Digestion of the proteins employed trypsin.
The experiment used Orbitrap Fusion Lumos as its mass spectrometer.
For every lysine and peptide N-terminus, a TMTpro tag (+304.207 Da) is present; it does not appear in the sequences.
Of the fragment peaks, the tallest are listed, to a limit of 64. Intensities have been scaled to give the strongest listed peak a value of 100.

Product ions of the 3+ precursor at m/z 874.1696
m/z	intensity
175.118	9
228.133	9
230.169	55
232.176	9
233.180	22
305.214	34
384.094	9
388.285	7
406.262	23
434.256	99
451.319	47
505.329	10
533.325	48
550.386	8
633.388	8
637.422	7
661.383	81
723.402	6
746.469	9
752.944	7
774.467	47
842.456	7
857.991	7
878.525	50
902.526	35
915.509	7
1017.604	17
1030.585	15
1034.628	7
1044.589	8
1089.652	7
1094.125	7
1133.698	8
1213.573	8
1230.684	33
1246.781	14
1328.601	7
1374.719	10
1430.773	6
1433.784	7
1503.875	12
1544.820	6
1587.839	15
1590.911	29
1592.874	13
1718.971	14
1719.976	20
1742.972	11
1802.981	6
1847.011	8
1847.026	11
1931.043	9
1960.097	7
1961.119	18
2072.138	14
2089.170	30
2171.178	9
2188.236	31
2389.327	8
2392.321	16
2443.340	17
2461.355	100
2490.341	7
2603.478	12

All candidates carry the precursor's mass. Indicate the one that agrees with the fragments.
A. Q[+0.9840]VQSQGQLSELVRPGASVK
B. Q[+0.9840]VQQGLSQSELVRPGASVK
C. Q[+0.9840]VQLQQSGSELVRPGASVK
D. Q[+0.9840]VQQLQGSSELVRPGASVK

C, Q[+0.9840]VQLQQSGSELVRPGASVK.

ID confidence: 99%
Explained peaks: {"228.133": "internal-VQ", "305.214": "tag ion", "406.262": "a1+", "434.256": "b1+", "451.319": "y1+", "505.329": "a2+", "533.325": "b2+", "550.386": "y2+", "633.388": "a3+", "637.422": "y3+", "661.383": "b3+", "746.469": "a4+", "774.467": "b4+", "902.526": "b5+", "915.509": "y15-NH3++", "1030.585": "b6+", "1044.589": "y17++", "1094.125": "y18++", "1503.875": "y12+", "1590.911": "y13+", "1718.971": "y14+", "1719.976": "y14+ 13C", "1847.026": "y15+", "1960.097": "y16+"}